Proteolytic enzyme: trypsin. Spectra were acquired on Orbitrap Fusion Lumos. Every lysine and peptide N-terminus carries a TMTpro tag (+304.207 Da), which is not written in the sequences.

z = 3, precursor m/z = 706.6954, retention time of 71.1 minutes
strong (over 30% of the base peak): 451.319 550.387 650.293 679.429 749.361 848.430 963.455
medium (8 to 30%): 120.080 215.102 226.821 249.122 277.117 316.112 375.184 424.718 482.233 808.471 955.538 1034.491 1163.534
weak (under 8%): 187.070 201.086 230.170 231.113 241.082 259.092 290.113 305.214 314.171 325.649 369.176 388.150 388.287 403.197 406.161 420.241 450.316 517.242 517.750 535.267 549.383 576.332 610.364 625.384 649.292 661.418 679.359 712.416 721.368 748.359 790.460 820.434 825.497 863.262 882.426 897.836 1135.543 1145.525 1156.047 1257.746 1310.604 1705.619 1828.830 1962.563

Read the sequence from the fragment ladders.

The precursor sits at m/z 706.6954 with charge 3+, so the neutral mass is 2117.064 Da.

y-ion ladder, read starting at the C-terminus, from H2O plus a proton (19.018):
y1 451.319: +432.301 = K(+304.21)
y2 550.387: +99.068 = V
y3 679.429: +129.042 = E
y4 808.471: +129.042 = E
y5 955.538: +147.067 = F
Remainder from the last y ion to MH+: 1162.53 = a gap, left open

The b-ion series, read from the N-terminus, with a start of 1.007 (one proton):
b1 420.241: +419.234 = D with the terminal +304.21
b2 535.267: +115.026 = D
b3 650.293: +115.026 = D
b4 749.361: +99.068 = V
b5 848.430: +99.069 = V
b6 963.455: +115.025 = D
b7 1034.491: +71.036 = A
b8 1163.534: +129.043 = E
b9 1310.604: +147.070 = F

The matched peptide reads DDDVVDAEFEEVK and has a calculated mass of 2117.066 Da.

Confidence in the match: 99%
Fragment assignments: {"120.08": "Imm-F", "187.07": "int. DA", "201.09": "int. AE", "215.10": "int. DV", "241.08": "int. EE-H2O", "249.12": "int. EF-CO", "259.09": "int. EE", "277.12": "int. EF", "305.21": "intact tag", "314.17": "int. DVV", "316.11": "int. DAE", "388.15": "int. EFE-H2O", "406.16": "int. EFE", "420.24": "b1", "451.32": "y1", "535.27": "b2", "550.39": "y2", "650.29": "b3", "661.42": "y3-H2O", "679.43": "y3", "721.37": "a4", "749.36": "b4", "790.46": "y4-H2O", "808.47": "y4", "820.43": "a5", "848.43": "b5", "955.54": "y5", "963.46": "b6", "1034.49": "b7", "1135.54": "a8", "1145.53": "b8-H2O", "1163.53": "b8", "1310.60": "b9"}